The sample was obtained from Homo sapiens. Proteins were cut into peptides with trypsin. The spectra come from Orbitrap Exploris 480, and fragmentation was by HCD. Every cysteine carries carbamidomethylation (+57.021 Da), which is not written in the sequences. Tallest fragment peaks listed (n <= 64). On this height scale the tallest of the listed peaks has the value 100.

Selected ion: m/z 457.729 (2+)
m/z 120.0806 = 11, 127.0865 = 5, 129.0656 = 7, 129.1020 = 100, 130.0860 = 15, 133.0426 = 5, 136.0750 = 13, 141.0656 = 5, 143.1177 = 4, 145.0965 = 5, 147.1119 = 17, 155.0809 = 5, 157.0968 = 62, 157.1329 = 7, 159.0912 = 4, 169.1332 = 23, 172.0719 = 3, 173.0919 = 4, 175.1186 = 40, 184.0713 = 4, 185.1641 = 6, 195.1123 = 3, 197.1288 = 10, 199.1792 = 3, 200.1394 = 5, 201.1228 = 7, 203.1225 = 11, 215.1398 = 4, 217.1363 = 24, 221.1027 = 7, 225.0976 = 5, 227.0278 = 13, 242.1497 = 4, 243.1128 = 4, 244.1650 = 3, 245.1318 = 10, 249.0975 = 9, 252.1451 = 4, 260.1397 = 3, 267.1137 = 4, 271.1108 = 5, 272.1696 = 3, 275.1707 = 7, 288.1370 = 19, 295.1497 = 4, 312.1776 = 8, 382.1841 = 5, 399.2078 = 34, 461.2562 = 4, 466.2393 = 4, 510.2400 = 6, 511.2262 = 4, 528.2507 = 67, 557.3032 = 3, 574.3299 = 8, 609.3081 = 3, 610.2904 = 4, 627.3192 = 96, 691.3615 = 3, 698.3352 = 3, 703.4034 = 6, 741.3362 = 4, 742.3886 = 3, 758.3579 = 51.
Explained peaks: {"175.1186": "y1 +R", "312.1776": "y2 +H", "399.2078": "y3 +S", "528.2507": "y4 +E", "627.3192": "y5 +V", "758.3579": "y6 +M", "157.0968": "b1 +[+43.0058]-L", "288.1370": "b2 +M", "295.1497": "y2-NH3", "382.1841": "y3-NH3", "510.2400": "y4-H2O", "511.2262": "y4-NH3", "609.3081": "y5-H2O", "610.2904": "y5-NH3", "741.3362": "y6-NH3", "129.1020": "a1", "260.1397": "a2", "225.0976": "internal SH"}
Top hit: [+43.0058]-LMVESHR
Match confidence: highly likely, 85%
Not ruled out: something unlisted [less likely, 15%]
Modifications: carbamylation on the N-terminus | Theoretical neutral mass: 913.4440 Da | Explained intensity: 62% | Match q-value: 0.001 | Precursor neutral mass: 913.443 Da | Residues whose order the peaks leave open: none